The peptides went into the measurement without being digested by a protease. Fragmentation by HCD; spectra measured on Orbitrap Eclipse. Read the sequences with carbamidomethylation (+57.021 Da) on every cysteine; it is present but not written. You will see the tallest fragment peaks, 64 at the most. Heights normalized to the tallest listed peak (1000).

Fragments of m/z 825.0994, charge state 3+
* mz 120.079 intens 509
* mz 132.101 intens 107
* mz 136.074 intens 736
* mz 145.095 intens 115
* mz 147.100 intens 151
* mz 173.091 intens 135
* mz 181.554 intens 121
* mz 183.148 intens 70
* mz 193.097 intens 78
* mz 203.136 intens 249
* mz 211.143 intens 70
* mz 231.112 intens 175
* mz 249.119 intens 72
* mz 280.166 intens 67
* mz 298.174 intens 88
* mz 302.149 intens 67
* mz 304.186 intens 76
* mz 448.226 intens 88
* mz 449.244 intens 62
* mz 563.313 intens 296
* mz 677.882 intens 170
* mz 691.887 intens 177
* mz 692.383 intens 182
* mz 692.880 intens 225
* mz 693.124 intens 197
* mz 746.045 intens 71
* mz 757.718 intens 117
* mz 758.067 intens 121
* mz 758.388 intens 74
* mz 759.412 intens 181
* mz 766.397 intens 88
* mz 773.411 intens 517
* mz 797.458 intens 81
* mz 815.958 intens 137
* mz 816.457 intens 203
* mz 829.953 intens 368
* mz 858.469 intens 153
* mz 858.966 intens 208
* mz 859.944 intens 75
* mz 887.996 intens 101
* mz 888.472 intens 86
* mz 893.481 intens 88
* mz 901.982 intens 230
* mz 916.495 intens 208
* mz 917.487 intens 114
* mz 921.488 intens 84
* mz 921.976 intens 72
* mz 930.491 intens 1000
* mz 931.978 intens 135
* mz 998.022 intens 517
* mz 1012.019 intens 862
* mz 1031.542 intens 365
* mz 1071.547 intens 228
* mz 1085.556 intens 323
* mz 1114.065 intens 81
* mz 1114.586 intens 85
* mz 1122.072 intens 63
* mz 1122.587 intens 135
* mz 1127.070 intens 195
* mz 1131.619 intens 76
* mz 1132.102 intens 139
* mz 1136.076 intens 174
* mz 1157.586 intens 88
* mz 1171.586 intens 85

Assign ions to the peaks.
* 132.101 = y1 +I
* 203.136 = y2 +A
* 304.186 = y3 +T
* 448.226 = b4
* 563.313 = b10(2+)
* 691.887 = b13(2+) +SGL
* 773.411 = b14(2+) +Y
* 829.953 = b15(2+) +L
* 858.469 = b16(2+) +G
* 901.982 = b17(2+) +S
* 930.491 = b18(2+) +G
* 1012.019 = b19(2+) +Y
* 1085.556 = b20(2+) +F
* 1136.076 = b21(2+) +T
* 1171.586 = b22(2+) +A
* 893.481 = b17-NH3(2+)
* 921.488 = b18-H2O(2+)
* 921.976 = b18-NH3(2+)
* 1127.070 = b21-H2O(2+)
* 145.095 = internal TA-CO
* 173.091 = internal TA
* 120.079 = immonium F
* 136.074 = immonium Y
* 692.383 = b13(2+) iso1
* 692.880 = b13(2+) iso2
* 858.966 = b16(2+) iso1

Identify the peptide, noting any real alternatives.
  GFSRVPPRIDSGLYLGSGYFTAI (almost certain)